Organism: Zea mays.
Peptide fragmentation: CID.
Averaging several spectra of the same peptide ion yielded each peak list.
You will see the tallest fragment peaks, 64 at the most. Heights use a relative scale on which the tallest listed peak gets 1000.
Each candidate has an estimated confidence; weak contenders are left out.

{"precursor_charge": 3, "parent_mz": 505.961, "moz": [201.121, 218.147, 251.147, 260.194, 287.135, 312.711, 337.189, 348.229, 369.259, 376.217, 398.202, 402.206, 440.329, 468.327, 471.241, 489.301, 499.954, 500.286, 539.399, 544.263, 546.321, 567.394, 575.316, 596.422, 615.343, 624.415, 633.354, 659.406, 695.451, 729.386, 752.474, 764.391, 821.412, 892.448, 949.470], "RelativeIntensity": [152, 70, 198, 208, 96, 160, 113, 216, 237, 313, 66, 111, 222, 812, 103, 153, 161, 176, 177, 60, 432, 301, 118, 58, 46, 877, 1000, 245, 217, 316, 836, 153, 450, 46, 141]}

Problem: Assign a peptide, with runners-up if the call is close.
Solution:
  RVIVVGAGMSGISAAK | 0.99

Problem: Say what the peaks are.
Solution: 201.121: y2-NH3 | 218.147: y2 | 312.711: b6^2 | 348.229: b7^2 | 369.259: b3 | 376.217: y4 | 402.206: y9-H2O^2 | 440.329: a4 | 468.327: b4 | 489.301: y5 | 499.954: parent-H2O^3 | 500.286: parent-NH3^3 | 539.399: a5 | 546.321: y6 | 567.394: b5 | 596.422: a6 | 615.343: y7-H2O | 624.415: b6 | 633.354: y7 | 695.451: b7 | 752.474: b8 | 764.391: y8 | 821.412: y9 | 892.448: y10 | 949.470: y11

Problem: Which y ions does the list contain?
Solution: y2, y4, y5, y6, y7, y8, y9, y10 and y11.

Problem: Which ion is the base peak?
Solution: The ion observed at m/z 633.354 is y7. It represents the last 7 residues (SGISAAK), charge 1+.